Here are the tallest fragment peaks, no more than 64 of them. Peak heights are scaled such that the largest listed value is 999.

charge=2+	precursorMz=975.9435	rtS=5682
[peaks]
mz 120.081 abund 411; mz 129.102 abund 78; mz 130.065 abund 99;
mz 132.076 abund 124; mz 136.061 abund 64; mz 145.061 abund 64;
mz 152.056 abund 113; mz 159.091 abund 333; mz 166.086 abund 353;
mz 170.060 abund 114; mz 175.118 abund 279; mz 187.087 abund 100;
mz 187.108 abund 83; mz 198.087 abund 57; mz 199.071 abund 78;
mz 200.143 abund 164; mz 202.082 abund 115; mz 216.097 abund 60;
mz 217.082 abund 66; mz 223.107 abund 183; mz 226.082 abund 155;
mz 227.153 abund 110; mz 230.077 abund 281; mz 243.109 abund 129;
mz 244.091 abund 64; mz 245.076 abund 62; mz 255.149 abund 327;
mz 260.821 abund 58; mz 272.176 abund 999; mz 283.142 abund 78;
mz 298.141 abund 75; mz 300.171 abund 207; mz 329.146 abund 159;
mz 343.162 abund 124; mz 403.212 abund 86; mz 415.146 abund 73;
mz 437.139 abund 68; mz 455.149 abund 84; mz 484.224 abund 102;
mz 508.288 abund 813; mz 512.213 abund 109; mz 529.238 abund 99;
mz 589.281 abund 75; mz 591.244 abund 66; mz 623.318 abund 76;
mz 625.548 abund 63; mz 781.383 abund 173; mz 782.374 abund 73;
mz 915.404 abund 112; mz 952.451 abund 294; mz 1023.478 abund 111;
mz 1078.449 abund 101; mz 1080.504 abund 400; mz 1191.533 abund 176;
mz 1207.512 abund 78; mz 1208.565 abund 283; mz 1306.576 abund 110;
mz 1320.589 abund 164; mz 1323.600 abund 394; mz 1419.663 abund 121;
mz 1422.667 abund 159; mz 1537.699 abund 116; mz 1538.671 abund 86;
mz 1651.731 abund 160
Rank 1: TDESVVIEYPNDADMPR
Est. probability: 0.99
Modifications: none
Intensity explained: 24%
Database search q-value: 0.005
From protein: D-arabinitol dehydrogenase ArbD, putative (AFUA_5G08900, Q4WUL7)
Peak labels: 175.118 = y1, 199.071 = b2-H2O, 217.082 = b2, 255.149 = y2-NH3, 272.176 = y2, 403.212 = y3, 415.146 = b4-H2O, 589.281 = y5, 915.404 = y8, 1078.449 = y9, 1207.512 = y10, 1320.589 = y11, 1419.663 = y12

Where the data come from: The sample: strain: CEA10; material: resting conidia. Proteins were proteolysed with trypsin. Acquisition was done on Q Exactive.